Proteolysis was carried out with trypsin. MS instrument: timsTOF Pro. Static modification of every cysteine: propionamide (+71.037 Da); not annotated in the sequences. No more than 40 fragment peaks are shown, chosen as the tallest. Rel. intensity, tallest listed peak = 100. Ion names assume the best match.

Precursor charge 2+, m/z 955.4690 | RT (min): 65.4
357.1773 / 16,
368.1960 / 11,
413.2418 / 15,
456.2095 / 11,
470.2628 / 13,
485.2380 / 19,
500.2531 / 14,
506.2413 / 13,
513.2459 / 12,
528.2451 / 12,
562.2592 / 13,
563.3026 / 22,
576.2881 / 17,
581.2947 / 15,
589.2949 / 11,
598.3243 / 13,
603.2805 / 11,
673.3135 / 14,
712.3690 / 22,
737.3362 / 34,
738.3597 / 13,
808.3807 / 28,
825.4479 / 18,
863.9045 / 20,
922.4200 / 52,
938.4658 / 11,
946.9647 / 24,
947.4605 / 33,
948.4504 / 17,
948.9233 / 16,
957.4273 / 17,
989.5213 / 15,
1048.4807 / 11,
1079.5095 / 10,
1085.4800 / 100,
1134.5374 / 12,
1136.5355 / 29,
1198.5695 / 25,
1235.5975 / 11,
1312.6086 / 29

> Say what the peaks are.
563.3026 y4+; 737.3362 y5+ +C; 808.3807 y6+ +A; 922.4200 y7+ +N; 1085.4800 y8+ +Y; 1198.5695 y9+ +I; 1312.6086 y10+ +N; 413.2418 b4+; 470.2628 b5+ +G; 598.3243 b6+ +Q; 712.3690 b7+ +N; 825.4479 b8+ +I; 581.2947 b6-NH3+; 946.9647 precursor-NH3++; 357.1773 ALDG internal; 947.4605 precursor-NH3++ iso1

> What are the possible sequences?
#1 LALDGQNIYNACCTLR (confidence 99%)

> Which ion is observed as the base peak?
The peak at m/z 1085.4800 is y8+: the last 8 residues (YNACCTLR), charge 1+.

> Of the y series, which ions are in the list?
y4, y5, y6, y7, y8, y9 and y10.

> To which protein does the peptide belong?
Polypyrimidine tract-binding protein 2 (PTBP2, Q9UKA9), residues 236 to 251.

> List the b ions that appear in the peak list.
b4, b5, b6, b7 and b8.